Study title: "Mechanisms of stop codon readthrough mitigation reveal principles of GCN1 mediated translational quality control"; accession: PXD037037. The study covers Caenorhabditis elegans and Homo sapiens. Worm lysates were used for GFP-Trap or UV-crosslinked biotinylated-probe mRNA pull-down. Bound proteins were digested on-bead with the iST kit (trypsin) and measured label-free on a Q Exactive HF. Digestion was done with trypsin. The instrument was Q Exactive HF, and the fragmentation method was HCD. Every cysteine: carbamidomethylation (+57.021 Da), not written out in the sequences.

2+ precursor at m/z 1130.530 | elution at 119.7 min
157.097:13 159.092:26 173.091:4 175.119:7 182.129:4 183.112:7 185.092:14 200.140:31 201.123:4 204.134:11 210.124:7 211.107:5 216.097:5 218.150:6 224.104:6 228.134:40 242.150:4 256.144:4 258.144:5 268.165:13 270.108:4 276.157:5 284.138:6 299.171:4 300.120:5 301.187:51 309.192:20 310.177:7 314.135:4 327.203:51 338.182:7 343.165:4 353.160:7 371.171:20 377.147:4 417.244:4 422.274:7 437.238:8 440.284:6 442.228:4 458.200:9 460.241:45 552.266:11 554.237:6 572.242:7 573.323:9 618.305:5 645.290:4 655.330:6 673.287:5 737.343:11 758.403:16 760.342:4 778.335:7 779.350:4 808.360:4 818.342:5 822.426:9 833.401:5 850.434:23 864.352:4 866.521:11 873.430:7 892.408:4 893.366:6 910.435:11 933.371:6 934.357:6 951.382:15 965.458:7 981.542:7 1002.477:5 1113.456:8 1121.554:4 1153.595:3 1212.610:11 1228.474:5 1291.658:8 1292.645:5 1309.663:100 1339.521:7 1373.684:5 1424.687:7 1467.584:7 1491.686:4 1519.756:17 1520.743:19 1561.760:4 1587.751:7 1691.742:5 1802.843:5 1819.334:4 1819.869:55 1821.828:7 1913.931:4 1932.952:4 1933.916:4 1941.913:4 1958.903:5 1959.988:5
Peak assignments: 157.097 -> a2; 159.092 -> immonium W; 185.092 -> b2; 258.144 -> y2-H2O; 276.157 -> y2; 299.171 -> GQL internal; 314.135 -> PSE internal; 353.160 -> b3-H2O; 371.171 -> b3; 437.238 -> PPLE internal; 442.228 -> y4-H2O; 458.200 -> b4; 460.241 -> y4; 552.266 -> PPLED internal; 554.237 -> b5-H2O; 572.242 -> b5; 573.323 -> y5; 655.330 -> y12²⁺; 673.287 -> b6; 758.403 -> y7; 818.342 -> b7-H2O; 873.430 -> y8; 933.371 -> b8-H2O; 934.357 -> b8-NH3; 951.382 -> b8; 1002.477 -> y9; 1212.610 -> y11; 1291.658 -> y12-H2O; 1292.645 -> y12-NH3; 1309.663 -> y12; 1424.687 -> y13; 1587.751 -> y14; 1802.843 -> y16
Possible identities:
1) SPWSNTYDPPLEDGQLPSEK, probability 99%
Calculated monoisotopic mass: 2259.0332 Da | Matched intensity: 39% | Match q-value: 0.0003 | From protein: F-actin-capping protein subunit beta (cap-2, P34686) | Measured neutral mass: 2259.045 Da | Order taken from the database: S1-P2, P10-L11, G14-Q15, P17-S18, E19-K20
Likely also present: ATLFDNLQQDGYDCGDEVAK (2+, m/z 1130.00): 173.091 -> b2; 218.150 -> y2; 618.305 -> y6; 778.335 -> y7; 893.366 -> y8; 1113.456 -> y10; 1228.474 -> y11